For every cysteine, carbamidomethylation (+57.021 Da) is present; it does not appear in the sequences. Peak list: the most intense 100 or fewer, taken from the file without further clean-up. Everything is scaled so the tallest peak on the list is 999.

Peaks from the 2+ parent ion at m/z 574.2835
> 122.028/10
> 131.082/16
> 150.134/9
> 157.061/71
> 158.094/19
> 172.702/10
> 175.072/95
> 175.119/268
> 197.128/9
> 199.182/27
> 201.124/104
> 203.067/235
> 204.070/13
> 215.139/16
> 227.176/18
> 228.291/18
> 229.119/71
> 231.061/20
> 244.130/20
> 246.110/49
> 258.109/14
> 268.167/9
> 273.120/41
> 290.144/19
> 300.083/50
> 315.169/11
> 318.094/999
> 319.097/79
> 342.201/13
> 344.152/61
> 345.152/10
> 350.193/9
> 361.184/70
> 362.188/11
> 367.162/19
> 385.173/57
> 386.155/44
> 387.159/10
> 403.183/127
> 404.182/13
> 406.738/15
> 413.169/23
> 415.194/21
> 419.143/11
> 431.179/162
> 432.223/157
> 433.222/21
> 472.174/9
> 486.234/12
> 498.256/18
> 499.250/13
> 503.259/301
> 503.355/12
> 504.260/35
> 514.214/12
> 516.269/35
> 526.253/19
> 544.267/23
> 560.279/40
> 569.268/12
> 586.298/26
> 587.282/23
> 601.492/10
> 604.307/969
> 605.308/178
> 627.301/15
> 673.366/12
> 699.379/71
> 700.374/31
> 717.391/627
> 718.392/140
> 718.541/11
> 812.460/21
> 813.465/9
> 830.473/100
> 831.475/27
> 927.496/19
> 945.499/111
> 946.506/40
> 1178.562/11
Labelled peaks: 175.119: y1, 290.144: y2, 361.184: y3, 432.223: y4, 503.259: y5, 604.307: y6, 717.391: y7, 830.473: y8, 945.499: y9, 203.067: b2, 318.094: b3, 431.179: b4, 544.267: b5, 158.094: y1-NH3, 273.120: y2-NH3, 415.194: y4-NH3, 486.234: y5-NH3, 586.298: y6-H2O, 587.282: y6-NH3, 699.379: y7-H2O, 350.193: y7-H2O++, 812.460: y8-H2O, 406.738: y8-H2O++, 927.496: y9-H2O, 300.083: b3-H2O, 413.169: b4-H2O, 526.253: b5-H2O, 627.301: b6-H2O, 175.072: a2, 403.183: a4, 516.269: a5, 197.128: internal-LT-H2O, 199.182: internal-LL-CO, 201.124: internal-DL-CO, 215.139: internal-LT, 227.176: internal-LL, 229.119: internal-DL, 231.061: internal-DD, 244.130: internal-TAA, 258.109: internal-AAD, 315.169: internal-TAAA, 342.201: internal-DLL, 204.070: b2 isotope, 319.097: b3 isotope, 362.188: y3 isotope, 404.182: a4 isotope, 504.260: y5 isotope, 605.308: y6 isotope, 718.392: y7 isotope, 813.465: y8-H2O isotope, 831.475: y8 isotope, 946.506: y9 isotope
Proposed sequence: SDDLLTAAADR, 99%
Modifications: none | Residues whose order the peaks leave open: S1-D2

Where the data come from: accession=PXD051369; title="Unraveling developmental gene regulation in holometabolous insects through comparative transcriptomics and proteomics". The sample was obtained from Bombyx mori. Sample conditions: material: whole animal; time: pupa, day 3 post-pupation; stage: pupa. The proteins were cleaved with trypsin. Instrument: Orbitrap Exploris 480; fragmentation: HCD.